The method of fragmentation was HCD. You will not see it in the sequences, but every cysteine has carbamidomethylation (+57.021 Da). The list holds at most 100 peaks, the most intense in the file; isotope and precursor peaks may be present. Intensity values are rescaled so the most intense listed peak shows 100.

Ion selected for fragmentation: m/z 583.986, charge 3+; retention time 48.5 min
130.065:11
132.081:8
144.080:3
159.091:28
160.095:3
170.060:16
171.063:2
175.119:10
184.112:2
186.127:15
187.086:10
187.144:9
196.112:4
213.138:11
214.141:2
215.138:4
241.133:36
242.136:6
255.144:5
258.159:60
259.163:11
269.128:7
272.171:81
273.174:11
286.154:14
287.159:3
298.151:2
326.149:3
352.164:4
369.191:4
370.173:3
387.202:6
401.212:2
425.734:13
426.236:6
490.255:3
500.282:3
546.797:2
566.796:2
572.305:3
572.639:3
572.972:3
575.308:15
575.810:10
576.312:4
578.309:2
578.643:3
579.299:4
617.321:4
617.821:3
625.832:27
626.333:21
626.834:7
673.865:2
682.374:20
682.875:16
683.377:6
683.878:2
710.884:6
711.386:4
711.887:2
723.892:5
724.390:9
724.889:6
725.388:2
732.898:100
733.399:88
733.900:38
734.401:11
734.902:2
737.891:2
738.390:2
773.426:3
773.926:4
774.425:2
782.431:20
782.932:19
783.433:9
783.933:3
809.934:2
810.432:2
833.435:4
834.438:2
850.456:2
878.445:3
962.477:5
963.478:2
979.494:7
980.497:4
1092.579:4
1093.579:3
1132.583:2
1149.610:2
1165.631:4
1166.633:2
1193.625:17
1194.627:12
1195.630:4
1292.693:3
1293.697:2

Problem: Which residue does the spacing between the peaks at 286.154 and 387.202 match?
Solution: It works out to 101.048, which fits threonine (T) (residue mass 101.048).

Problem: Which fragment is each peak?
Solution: y1 at 175.119, y2 at 272.171, y3 at 401.212, y7 at 850.456, y7++ at 425.734, y8++ at 490.255, y9 at 1092.579, y9++ at 546.797, y10 at 1149.610, y10++ at 575.308, y12++ at 682.374, y13++ at 732.898, y14++ at 782.431, b2 at 286.154, b3 at 387.202, b4 at 500.282, b11++ at 625.832, y2-NH3 at 255.144, y7-NH3 at 833.435, y8-NH3 at 962.477, y10-NH3 at 1132.583, y10-NH3++ at 566.796, y12-NH3++ at 673.865, y13-H2O++ at 723.892, y13-NH3++ at 724.390, y14-H2O++ at 773.426, b3-H2O at 369.191, b11-NH3++ at 617.321, a2 at 258.159, p-NH3+++ at 578.309, TL-CO internal at 187.144, TL internal at 215.138, W immonium at 159.091, W immonium isotope at 160.095, a2 isotope at 259.163, y2 isotope at 273.174, b2 isotope at 287.159, y7++ isotope at 426.236, y10++ isotope at 575.810, y10++ 2nd isotope at 576.312, p-NH3+++ isotope at 578.643, b11-NH3++ isotope at 617.821, b11++ isotope at 626.333, b11++ 2nd isotope at 626.834, y12++ isotope at 682.875, y12++ 2nd isotope at 683.377, y12++ 3rd isotope at 683.878, y13-NH3++ isotope at 724.889, y13-NH3++ 2nd isotope at 725.388, y13++ isotope at 733.399, y13++ 2nd isotope at 733.900, y13++ 3rd isotope at 734.401, y14-H2O++ isotope at 773.926, y14-H2O++ 2nd isotope at 774.425, y14++ isotope at 782.932, y14++ 2nd isotope at 783.433, y14++ 3rd isotope at 783.933, y7-NH3 isotope at 834.438, y8-NH3 isotope at 963.478, y9 isotope at 1093.579

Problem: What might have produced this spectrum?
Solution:
1. WVTLTGIEGHRVEPR (prob. 99%)

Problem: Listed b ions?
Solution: b2, b3, b4 and b11.

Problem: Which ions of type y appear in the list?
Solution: y1, y2, y3, y7, y8, y9, y10, y12, y13 and y14.